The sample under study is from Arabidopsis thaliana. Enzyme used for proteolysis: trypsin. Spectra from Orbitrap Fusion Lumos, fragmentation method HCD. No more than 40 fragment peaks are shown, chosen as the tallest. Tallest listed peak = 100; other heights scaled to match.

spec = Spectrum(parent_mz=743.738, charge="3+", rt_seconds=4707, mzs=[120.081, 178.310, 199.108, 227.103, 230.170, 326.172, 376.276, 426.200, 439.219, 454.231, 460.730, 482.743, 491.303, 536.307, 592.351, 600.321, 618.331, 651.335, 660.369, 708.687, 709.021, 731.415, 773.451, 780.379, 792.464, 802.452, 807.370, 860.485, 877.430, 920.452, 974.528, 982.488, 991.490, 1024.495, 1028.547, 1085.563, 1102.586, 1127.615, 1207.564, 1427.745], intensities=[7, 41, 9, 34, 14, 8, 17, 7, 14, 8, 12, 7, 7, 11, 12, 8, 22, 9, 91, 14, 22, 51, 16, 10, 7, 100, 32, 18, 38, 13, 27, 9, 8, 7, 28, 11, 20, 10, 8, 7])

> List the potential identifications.
[+229.1629]-TAESLAPEVQNSIPSSLTR, firm

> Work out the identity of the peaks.
PE-CO internal 199.108, PE internal 227.103, whole tag 230.170, PEV internal 326.172, PEVQ internal 454.231, b4-H2O+ 600.321, b4+ 618.331, y6+ 660.369, b5+ 731.415, y7+ 773.451, b6+ 802.452, y8+ 860.485, y9+ 974.528, b8+ 1028.547, y10-NH3+ 1085.563, y10+ 1102.586, b9+ 1127.615, y13+ 1427.745

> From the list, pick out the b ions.
b4, b5, b6, b8 and b9.